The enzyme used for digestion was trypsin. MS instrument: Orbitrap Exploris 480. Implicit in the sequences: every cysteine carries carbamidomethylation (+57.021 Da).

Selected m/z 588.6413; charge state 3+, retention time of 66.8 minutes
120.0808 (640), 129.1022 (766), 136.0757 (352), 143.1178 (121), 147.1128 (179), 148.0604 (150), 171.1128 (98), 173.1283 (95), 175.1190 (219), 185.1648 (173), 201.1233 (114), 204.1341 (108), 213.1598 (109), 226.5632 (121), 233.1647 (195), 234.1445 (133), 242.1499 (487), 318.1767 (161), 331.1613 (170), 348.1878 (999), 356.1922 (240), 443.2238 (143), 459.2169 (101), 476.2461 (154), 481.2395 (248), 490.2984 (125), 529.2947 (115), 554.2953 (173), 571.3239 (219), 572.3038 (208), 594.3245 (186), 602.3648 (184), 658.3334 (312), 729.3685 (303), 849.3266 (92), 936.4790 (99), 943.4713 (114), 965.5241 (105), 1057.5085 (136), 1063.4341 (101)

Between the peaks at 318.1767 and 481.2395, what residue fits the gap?
For a gap of 163.0628, the match is tyrosine (Y), with residue mass 163.0633.

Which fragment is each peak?
- 147.1128: y1
- 204.1341: y2
- 318.1767: y3
- 481.2395: y4
- 594.3245: y5
- 936.4790: y8
- 529.2947: b4
- 658.3334: b5
- 729.3685: b6
- 943.4713: b8
- 1057.5085: b9
- 129.1022: y1-H2O
- 136.0757: Imm-Y

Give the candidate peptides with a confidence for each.
  RMLQEAVDNLIYNGK	99%